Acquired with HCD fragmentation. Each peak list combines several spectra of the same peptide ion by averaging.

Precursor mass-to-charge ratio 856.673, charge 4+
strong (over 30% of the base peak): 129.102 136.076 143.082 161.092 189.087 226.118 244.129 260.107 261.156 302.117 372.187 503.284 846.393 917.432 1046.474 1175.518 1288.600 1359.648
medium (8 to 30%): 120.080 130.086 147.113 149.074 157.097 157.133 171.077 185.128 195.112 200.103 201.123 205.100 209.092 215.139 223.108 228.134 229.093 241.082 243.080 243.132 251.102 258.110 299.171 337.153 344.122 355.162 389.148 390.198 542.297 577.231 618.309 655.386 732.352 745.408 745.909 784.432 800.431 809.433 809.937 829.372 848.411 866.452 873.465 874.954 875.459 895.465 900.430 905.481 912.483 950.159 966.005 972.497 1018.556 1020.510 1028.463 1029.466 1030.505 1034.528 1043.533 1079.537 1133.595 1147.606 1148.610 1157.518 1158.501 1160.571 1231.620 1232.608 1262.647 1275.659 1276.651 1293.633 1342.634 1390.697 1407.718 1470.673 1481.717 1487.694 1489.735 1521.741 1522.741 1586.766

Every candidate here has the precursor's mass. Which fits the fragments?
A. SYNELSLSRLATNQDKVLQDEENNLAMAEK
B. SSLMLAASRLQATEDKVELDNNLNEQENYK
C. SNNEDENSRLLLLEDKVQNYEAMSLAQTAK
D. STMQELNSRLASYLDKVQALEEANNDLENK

STMQELNSRLASYLDKVQALEEANNDLENK, option D.

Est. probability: 99%
Peak identities: y1 at 147.113; y2 at 261.156; y3 at 390.198; y4 at 503.284; y5 at 618.309; y6 at 732.352; y7 at 846.393; y8 at 917.432; y9 at 1046.474; y10 at 1175.518; y11 at 1288.600; y12 at 1359.648; y13 at 1487.694; y14 at 1586.766; b2 at 189.087; b5 at 577.231; b10 at 1160.571; b11 at 1231.620; b13 at 1481.717; y1-H2O at 129.102; y1-NH3 at 130.086; y2-NH3 at 244.129; y3-H2O at 372.187; y7-NH3 at 829.372; y9-H2O at 1028.463; y10-H2O at 1157.518; y10-NH3 at 1158.501; y13-NH3 at 1470.673; b2-H2O at 171.077; b3-H2O at 302.117; a2 at 161.092; int. LA-CO at 157.133; int. LA at 185.128; int. QA at 200.103; int. EL-CO at 215.139; int. SY-CO at 223.108; int. LN at 228.134; int. NN at 229.093; int. EL at 243.132; int. SY at 251.102; int. QE at 258.110; int. MQ at 260.107; int. VQA at 299.171; int. NND at 344.122; int. MQE at 389.148; imm(Y) at 136.076; y9-H2O isotope at 1029.466; b11 isotope at 1232.608